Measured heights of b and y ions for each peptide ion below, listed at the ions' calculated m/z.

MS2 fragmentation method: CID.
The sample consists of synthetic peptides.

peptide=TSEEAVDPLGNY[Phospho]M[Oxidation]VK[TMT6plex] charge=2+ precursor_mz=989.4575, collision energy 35
- 318.130,2 b3
- 376.276,17 y1
- 447.172,4 b4
- 475.344,3 y2
- 518.209,9 b5
- 617.278,17 b6
- 622.380,2 y3
- 623.809,20 y8²⁺
- 681.322,11 y9²⁺
- 730.857,6 y10²⁺
- 732.305,26 b7
- 766.375,8 y11²⁺
- 829.357,2 b8
- 830.896,8 y12²⁺
- 865.409,12 y4
- 895.418,13 y13²⁺
- 938.934,7 y14²⁺
- 942.441,30 b9
- 999.463,1 b10
- 1036.474,55 y6
- 1113.506,4 b11
- 1149.558,14 y7
- 1246.610,100 y8
- 1356.536,2 b12
- 1361.637,51 y9
- 1460.706,7 y10
- 1503.571,2 b13
- 1531.743,3 y11
- 1602.639,12 b14
- 1660.786,2 y12

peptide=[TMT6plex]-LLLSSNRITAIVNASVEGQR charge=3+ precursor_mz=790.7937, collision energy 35
- 343.254,27 b1
- 360.199,34 y3
- 456.338,27 b2
- 489.242,8 y4
- 507.319,27 b7²⁺
- 563.861,6 b8²⁺
- 569.422,25 b3
- 588.310,12 y5
- 614.385,15 b9²⁺
- 622.833,1 y12²⁺
- 649.903,24 b10²⁺
- 656.454,13 b4
- 675.342,22 y6
- 679.375,2 y13²⁺
- 706.445,59 b11²⁺
- 743.486,6 b5
- 746.379,20 y7
- 755.980,41 b12²⁺
- 757.426,9 y14²⁺
- 813.001,29 b13²⁺
- 814.447,4 y15²⁺
- 848.520,42 b14²⁺
- 857.529,13 b6
- 860.422,39 y8
- 892.036,19 b15²⁺
- 901.479,15 y17²⁺
- 941.570,14 b16²⁺
- 958.021,55 y18²⁺
- 959.490,45 y9
- 1006.091,95 b17²⁺
- 1013.630,5 b7
- 1014.563,100 y19²⁺
- 1034.602,14 b18²⁺
- 1072.575,24 y10
- 1098.631,19 b19²⁺
- 1126.715,4 b8
- 1143.612,11 y11
- 1227.762,4 b9
- 1244.659,13 y12
- 1298.799,4 b10
- 1357.743,14 y13
- 1411.883,6 b11
- 1510.952,4 b12
- 1783.064,1 b15

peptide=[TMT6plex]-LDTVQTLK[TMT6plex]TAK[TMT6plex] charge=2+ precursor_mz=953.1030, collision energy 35
- 343.254,9 b1
- 376.276,27 y1
- 447.313,15 y2
- 458.281,59 b2
- 509.855,4 y5²⁺
- 548.361,28 y3
- 559.329,24 b3
- 560.379,9 y6²⁺
- 624.408,8 y7²⁺
- 658.397,26 b4
- 673.942,9 y8²⁺
- 679.426,18 b8²⁺
- 724.466,100 y9²⁺
- 729.950,13 b9²⁺
- 765.469,17 b10²⁺
- 781.980,21 y10²⁺
- 786.456,34 b5
- 887.504,19 b6
- 905.618,45 y4
- 1000.588,15 b7
- 1018.703,27 y5
- 1119.750,40 y6
- 1247.809,36 y7
- 1346.877,15 y8
- 1357.846,24 b8
- 1447.925,44 y9
- 1458.893,10 b9
- 1529.930,12 b10
- 1562.952,20 y10

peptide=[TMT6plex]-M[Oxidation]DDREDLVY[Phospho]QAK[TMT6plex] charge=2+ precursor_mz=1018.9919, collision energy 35
- 376.276,19 y1
- 377.206,7 b1
- 447.313,14 y2
- 492.233,31 b2
- 515.780,2 y6²⁺
- 560.761,1 b7²⁺
- 575.371,12 y3
- 607.260,46 b3
- 715.866,27 y9²⁺
- 763.361,7 b4
- 773.379,31 y10²⁺
- 795.839,2 b10²⁺
- 818.401,33 y4
- 830.893,8 y11²⁺
- 831.358,6 b11²⁺
- 892.403,31 b5
- 917.469,18 y5
- 1007.430,32 b6
- 1030.554,100 y6
- 1120.514,10 b7
- 1145.581,26 y7
- 1219.583,24 b8
- 1274.623,4 y8
- 1430.724,65 y9
- 1462.612,9 b9
- 1545.751,50 y10
- 1590.671,5 b10
- 1660.778,3 y11
- 1661.708,13 b11

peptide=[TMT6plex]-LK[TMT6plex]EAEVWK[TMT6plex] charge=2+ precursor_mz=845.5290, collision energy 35
- 343.254,12 b1
- 376.276,59 y1
- 450.800,1 b4²⁺
- 515.321,18 b5²⁺
- 562.355,87 y2
- 564.855,17 b6²⁺
- 657.895,13 b7²⁺
- 661.423,72 y3
- 674.405,54 y7²⁺
- 700.512,40 b2
- 790.466,22 y4
- 829.555,59 b3
- 861.503,53 y5
- 900.592,23 b4
- 990.546,32 y6
- 1029.635,100 b5
- 1128.703,78 b6
- 1314.782,55 b7
- 1347.804,33 y7

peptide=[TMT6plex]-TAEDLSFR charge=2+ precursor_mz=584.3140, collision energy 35
- 175.119,3 y1
- 322.187,1 y2
- 331.218,3 b1
- 402.255,3 b2
- 409.219,2 y3
- 522.303,100 y4
- 531.298,11 b3
- 637.330,9 y5
- 646.325,97 b4
- 759.409,9 b5
- 766.373,2 y6
- 837.410,8 y7
- 846.441,16 b6
- 993.509,5 b7